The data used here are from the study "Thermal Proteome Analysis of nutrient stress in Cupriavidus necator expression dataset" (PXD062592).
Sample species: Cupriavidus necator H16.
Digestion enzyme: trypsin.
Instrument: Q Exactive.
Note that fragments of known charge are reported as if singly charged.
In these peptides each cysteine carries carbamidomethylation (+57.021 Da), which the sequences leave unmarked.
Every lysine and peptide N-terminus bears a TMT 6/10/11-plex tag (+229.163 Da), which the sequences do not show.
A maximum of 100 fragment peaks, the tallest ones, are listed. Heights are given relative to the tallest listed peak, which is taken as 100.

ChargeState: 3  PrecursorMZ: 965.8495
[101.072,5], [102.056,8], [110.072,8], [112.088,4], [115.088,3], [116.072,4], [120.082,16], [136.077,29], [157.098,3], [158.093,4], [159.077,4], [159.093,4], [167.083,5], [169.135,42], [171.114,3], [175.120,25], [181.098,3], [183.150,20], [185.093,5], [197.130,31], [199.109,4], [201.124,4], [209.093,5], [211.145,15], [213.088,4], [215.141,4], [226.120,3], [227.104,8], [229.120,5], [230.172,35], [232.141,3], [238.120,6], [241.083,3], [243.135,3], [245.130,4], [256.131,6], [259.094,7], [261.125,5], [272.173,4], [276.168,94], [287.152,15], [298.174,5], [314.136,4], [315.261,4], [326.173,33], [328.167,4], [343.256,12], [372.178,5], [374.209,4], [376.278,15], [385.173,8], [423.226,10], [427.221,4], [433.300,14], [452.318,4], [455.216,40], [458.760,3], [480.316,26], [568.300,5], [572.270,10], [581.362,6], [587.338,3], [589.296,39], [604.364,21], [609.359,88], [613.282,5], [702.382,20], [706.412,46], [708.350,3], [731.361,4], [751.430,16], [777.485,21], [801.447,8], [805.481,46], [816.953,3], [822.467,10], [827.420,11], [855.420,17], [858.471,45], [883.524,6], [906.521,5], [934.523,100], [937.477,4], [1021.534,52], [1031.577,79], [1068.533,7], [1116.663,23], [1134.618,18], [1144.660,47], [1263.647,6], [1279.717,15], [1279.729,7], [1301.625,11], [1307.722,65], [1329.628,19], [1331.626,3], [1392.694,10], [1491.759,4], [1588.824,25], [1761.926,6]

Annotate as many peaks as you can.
{"175.120": "y1 +R", "276.168": "y2 +T", "589.296": "y5 +PTD", "702.382": "y6 +I", "801.447": "y7 +V", "858.471": "y8 +G", "1021.534": "y9 +Y", "1134.618": "y10 +L", "1392.694": "y12 +EE", "1491.759": "y13 +V", "1588.824": "y14 +P", "343.256": "b1 +L", "480.316": "b2 +H", "609.359": "b3 +E", "706.412": "b4 +P", "805.481": "b5 +V", "934.523": "b6 +E", "1031.577": "b7 +P", "1144.660": "b8 +L", "1307.722": "b9 +Y", "816.953": "b12(2+) +PVE", "1761.926": "b13 +E", "158.093": "y1-NH3", "572.270": "y5-NH3", "458.760": "b6-H2O(2+)", "315.261": "a1", "452.318": "a2", "581.362": "a3", "777.485": "a5", "1116.663": "a8", "1279.729": "a9", "157.098": "internal GV", "169.135": "internal PV-CO", "171.114": "internal PT-CO", "181.098": "internal PT-H2O", "183.150": "internal PL-CO", "197.130": "internal PV", "199.109": "internal PT", "201.124": "internal VE-CO", "209.093": "internal EP-H2O", "211.145": "internal PL", "215.141": "internal EL-CO", "227.104": "internal EP", "229.120": "internal VE", "241.083": "internal EE-H2O", "243.135": "internal EL", "259.094": "internal EE", "261.125": "internal YP", "314.136": "internal PTD", "326.173": "internal EPV", "372.178": "internal EEL", "374.209": "internal PLY", "423.226": "internal PVEP", "427.221": "internal IPTD", "455.216": "internal EPVE", "568.300": "internal PVEEL", "731.361": "internal PVEELY", "102.056": "imm(E)", "110.072": "imm(H)", "112.088": "imm(R-NH3)", "136.077": "imm(Y)", "230.172": "cleaved tag"}

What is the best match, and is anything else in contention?
1. LHEPVEPLYPVEELYGVIPTDTR, probability 99%